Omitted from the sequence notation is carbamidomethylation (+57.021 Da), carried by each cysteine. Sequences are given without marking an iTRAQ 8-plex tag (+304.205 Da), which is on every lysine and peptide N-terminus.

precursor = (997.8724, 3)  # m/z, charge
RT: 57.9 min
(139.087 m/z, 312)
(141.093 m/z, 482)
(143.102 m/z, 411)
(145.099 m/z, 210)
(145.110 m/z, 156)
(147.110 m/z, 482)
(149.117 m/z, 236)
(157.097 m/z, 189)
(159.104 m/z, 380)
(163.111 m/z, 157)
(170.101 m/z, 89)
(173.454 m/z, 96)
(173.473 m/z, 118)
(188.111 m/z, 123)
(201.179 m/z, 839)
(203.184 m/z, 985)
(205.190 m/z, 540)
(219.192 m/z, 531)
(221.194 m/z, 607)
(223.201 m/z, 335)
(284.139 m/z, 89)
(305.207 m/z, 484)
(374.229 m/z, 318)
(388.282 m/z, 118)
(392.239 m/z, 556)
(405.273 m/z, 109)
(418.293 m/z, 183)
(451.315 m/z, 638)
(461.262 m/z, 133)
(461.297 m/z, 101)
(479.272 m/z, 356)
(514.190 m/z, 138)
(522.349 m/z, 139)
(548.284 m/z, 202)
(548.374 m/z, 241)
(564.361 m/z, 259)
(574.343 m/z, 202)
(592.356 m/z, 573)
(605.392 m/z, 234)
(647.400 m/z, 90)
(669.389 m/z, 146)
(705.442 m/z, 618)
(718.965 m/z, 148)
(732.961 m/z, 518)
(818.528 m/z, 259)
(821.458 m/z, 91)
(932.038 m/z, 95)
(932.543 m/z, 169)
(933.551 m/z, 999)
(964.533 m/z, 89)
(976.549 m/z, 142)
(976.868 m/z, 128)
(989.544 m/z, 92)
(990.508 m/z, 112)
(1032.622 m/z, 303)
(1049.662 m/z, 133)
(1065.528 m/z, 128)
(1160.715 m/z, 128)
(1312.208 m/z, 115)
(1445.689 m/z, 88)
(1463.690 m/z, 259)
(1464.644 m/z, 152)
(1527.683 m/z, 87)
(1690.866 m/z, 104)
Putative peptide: SSILLDVKPWDDETDM[Oxidation]AK [firm, 99%]
Chemical formula: C111[13C]21H215N30[15N]3O42S; Mass error: -2.8 ppm; Matched intensity: 40%; Bonds covered: 13 of 17; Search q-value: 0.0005; Order taken from the database: P9-D11, E13-D15
Peak annotations: 392.239: b1; 451.315: y1; 461.262: b2-H2O; 479.272: b2; 514.190: int(PWDD); 522.349: y2; 564.361: a3; 574.343: b3-H2O; 592.356: b3; 605.392: y3-CH4SO; 647.400: int(DVK); 669.389: y3; 705.442: b4; 732.961: b8^2+; 818.528: b5; 821.458: y5-CH4SO; 932.038: b11^2+; 932.543: b11^2+ iso1; 933.551: b6; 989.544: b12^2+; 1032.622: b7; 1065.528: y7-CH4SO; 1463.690: y10-CH4SO; 1527.683: y10

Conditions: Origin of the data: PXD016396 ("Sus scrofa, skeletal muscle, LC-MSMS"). Sample from Sus scrofa domesticus. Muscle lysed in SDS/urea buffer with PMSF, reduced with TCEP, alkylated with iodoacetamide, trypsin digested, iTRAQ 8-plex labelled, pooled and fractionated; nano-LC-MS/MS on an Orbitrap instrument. The sample: run type: fraction series; strain: Duroc x Landrace x Large White crossbred; material: longissimus dorsi skeletal muscle; multiplexed diets: control (1.31% lysine), lysine deficiency (0.83% lysine), lysine rescue, pooled reference; fraction: 10. Proteins were subjected to digestion with trypsin. Mass spectrometer: Orbitrap Fusion. Fragmentation method: HCD.